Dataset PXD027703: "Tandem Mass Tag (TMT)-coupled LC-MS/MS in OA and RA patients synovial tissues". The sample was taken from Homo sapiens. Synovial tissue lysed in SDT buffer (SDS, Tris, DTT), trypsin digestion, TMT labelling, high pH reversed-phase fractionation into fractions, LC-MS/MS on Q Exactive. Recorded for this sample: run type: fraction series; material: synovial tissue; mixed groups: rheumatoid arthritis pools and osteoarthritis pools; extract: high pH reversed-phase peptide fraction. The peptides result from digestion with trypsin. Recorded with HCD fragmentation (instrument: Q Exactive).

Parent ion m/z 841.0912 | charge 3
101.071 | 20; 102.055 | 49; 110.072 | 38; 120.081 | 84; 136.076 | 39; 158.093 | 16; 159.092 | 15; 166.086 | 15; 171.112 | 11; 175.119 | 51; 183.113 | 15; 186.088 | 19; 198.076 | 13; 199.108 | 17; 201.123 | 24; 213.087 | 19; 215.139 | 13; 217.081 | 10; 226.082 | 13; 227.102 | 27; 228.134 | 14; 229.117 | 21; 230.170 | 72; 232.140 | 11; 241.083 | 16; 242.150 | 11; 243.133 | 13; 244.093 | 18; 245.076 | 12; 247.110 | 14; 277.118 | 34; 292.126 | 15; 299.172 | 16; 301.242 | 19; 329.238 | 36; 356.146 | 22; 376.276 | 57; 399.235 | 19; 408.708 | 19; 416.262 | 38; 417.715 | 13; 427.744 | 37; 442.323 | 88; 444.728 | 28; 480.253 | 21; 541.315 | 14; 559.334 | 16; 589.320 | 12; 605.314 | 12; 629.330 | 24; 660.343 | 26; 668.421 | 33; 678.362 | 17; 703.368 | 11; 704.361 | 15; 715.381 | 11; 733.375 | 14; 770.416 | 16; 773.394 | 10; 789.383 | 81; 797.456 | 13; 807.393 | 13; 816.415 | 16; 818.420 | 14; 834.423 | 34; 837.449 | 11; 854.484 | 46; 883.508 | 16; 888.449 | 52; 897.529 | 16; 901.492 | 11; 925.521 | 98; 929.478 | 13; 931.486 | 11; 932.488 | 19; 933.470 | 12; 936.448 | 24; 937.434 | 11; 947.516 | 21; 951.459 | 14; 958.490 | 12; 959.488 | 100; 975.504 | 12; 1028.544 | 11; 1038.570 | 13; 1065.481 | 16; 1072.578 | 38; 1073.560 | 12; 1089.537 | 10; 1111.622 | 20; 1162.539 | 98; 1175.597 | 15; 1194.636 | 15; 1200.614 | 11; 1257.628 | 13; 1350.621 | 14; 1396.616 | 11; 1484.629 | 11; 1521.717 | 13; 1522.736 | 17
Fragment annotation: 102.055 = E immonium; 120.081 = F immonium; 158.093 = y1-NH3; 175.119 = y1; 230.170 = cleaved tag; 232.140 = y2; 242.150 = int(GAI); 301.242 = a1; 329.238 = b1; 356.146 = int(PEE); 399.235 = y4-NH3; 416.262 = y4; 442.323 = b2; 660.343 = y6-H2O; 668.421 = b4; 678.362 = y6; 789.383 = y7-H2O; 797.456 = b5; 807.393 = y7; 854.484 = b6; 897.529 = a7; 925.521 = b7; 936.448 = y8; 1065.481 = y9; 1162.539 = y10
Proposed peptides:
#1 [+229.1629]-VIPEEGAISSFPEEEFDLAGR, 99%
Modified residues: a TMT 6/10/11-plex tag on the N-terminus; Theoretical neutral mass: 2520.2587 Da; Error: -2.7 ppm; Source protein: Fibronectin type III domain-containing protein 1 (FNDC1, Q4ZHG4)